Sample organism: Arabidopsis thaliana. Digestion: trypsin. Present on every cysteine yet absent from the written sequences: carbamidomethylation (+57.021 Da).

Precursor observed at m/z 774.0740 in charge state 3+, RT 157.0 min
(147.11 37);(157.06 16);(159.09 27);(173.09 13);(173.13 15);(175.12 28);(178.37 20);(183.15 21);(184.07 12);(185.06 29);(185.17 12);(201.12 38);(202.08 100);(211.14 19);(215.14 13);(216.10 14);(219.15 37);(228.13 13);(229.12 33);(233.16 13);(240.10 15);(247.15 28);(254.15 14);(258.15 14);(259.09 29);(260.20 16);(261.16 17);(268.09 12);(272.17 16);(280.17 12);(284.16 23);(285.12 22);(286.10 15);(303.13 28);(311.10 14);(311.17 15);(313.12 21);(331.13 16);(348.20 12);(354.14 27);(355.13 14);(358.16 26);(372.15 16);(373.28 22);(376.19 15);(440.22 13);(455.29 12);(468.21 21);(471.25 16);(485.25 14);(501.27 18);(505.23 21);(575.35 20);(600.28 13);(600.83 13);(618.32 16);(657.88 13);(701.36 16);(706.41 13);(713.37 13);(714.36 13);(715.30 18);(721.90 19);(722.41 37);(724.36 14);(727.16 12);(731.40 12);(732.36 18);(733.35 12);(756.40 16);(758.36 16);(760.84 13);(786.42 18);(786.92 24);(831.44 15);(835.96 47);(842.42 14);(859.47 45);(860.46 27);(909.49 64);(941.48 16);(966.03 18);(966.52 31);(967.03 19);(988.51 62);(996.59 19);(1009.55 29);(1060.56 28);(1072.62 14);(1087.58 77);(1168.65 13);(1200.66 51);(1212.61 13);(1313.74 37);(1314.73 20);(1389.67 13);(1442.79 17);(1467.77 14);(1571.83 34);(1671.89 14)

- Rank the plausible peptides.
  SNTSLFVEELLVEHFSDLIK
Chance of being right: 0.99

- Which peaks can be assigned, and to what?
  y1: 147.11
SL-CO internal: 173.13
b2-H2O: 184.07
b2-NH3: 185.06
SL internal: 201.12
b2: 202.08
NT internal: 216.10
FV-CO internal: 219.15
VE internal: 229.12
LF-CO internal: 233.16
FV internal: 247.15
EE internal: 259.09
y2: 260.20
LF internal: 261.16
b3-H2O: 285.12
b3-NH3: 286.10
b3: 303.13
SLF internal: 348.20
VEE internal: 358.16
b4-H2O: 372.15
y3: 373.28
FVE internal: 376.19
ELLV internal: 455.29
VEEL internal: 471.25
FVEE internal: 505.23
y5: 575.35
y10(2+): 600.83
y12(2+): 721.90
y6: 722.41
b7-NH3: 732.36
y13(2+): 786.42
y13(2+) M+1: 786.92
y14(2+): 835.96
y7: 859.47
y15(2+): 909.49
y16(2+): 966.03
y8: 988.51
y17(2+): 1009.55
y9: 1087.58
y10: 1200.66
y11: 1313.74
y12: 1442.79
y13: 1571.83

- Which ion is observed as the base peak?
  You are looking at b2 at m/z 202.08, which corresponds to the first 2 residues (SN), charge 1+.

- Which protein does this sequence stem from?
  Vacuolar protein sorting-associated protein 52 A (VPS52, Q94KD3), residues 581 to 600; it is shared, with other genes numbering 3.

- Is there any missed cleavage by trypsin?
  It has none.